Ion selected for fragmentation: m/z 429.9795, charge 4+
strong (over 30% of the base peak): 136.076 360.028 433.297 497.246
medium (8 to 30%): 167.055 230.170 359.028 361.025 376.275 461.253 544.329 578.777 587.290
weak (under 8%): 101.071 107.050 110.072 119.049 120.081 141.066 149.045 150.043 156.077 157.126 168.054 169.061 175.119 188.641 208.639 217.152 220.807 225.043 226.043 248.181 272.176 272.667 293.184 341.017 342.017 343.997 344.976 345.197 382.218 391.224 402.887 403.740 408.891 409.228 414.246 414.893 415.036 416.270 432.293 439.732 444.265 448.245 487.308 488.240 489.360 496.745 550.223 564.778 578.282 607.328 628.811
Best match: (+229.16)-DVYRDDYQGK(+229.16)
Posterior probability: 99%
Elemental formula: C70[13C]8H119N17[15N]2O24
Calculated monoisotopic mass: 1715.8884 Da
Cleavages seen: 9 of 9
Assignments: {"497.25": "b6^2+", "433.30": "y2", "136.08": "imm(Y)", "376.28": "y1", "544.33": "y3-NH3", "578.78": "b7^2+", "230.17": "cleaved tag", "345.20": "b1", "101.07": "imm(Q)", "439.73": "b5^2+", "217.15": "y2^2+", "444.27": "b2", "382.22": "b4^2+", "272.67": "y3-NH3^2+", "208.64": "y2-NH3^2+", "416.27": "a2", "188.64": "y1^2+", "488.24": "b6-H2O^2+", "607.33": "b3", "550.22": "internal YRDD", "628.81": "y8-NH3^2+"}

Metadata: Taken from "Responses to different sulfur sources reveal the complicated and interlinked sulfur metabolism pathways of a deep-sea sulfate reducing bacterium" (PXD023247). Sample from Oceanidesulfovibrio marinus. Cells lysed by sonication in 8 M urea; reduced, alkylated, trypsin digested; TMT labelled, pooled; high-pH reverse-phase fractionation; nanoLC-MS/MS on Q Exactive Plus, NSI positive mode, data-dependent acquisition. Experimental condition: run type: fraction series; strain: CS1; material: cells. The protease used was trypsin. Fragment spectra were generated by HCD and measured on Q Exactive Plus.